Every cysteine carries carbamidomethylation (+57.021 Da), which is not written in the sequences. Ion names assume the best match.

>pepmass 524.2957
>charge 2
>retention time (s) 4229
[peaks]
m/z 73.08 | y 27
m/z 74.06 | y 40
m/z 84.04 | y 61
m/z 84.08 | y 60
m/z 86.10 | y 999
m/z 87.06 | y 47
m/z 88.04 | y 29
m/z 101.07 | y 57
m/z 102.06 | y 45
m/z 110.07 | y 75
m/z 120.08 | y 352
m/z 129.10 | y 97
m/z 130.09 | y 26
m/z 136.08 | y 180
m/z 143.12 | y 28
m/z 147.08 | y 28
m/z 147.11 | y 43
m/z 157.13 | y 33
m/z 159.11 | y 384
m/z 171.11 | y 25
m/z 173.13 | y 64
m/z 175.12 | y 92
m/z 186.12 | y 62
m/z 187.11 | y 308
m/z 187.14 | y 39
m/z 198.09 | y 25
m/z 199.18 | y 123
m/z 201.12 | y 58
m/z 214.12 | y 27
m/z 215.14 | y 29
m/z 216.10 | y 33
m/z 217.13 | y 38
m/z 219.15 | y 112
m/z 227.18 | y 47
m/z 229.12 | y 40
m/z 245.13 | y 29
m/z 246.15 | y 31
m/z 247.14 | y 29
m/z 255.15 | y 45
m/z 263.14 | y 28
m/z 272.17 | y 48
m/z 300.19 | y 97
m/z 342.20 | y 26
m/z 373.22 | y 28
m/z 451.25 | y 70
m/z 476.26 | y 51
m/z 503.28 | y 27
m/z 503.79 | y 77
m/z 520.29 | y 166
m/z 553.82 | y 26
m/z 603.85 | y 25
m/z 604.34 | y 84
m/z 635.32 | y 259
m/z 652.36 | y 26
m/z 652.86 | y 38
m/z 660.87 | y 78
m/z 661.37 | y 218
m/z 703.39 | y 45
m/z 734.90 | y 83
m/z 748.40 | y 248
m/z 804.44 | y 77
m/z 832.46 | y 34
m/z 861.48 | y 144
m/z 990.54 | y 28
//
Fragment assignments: 74.06 imm. T; 86.10 imm. L/I; 88.04 imm. D; 120.08 imm. F; 159.11 a2; 175.12 y1; 187.11 b2; 199.18 IL-CO internal; 201.12 LD-CO internal; 227.18 IL internal; 229.12 LD internal; 255.15 y2-NH3; 272.17 y2; 300.19 b3; 342.20 ILD internal; 373.22 y3; 520.29 y4; 635.32 y5; 748.40 y6; 861.48 y7
Candidate: SVILDFTPR (0.99)
Mods: none | Precursor mass error: +0.8 ppm | Backbone bonds with an ion: 7 of 8 | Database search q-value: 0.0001 | Neutral mass: 1046.577 Da

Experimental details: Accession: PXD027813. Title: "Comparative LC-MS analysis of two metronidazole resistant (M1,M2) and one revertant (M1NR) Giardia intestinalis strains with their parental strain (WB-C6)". The sample was taken from Giardia lamblia ATCC 50803. Sample details: material: trophozoite cells; medium: TYI-S-33; strain: WB-C6; genotype: parental, metronidazole sensitive. The peptides result from digestion with trypsin. Acquisition details: instrument Q Exactive Plus, fragmentation HCD.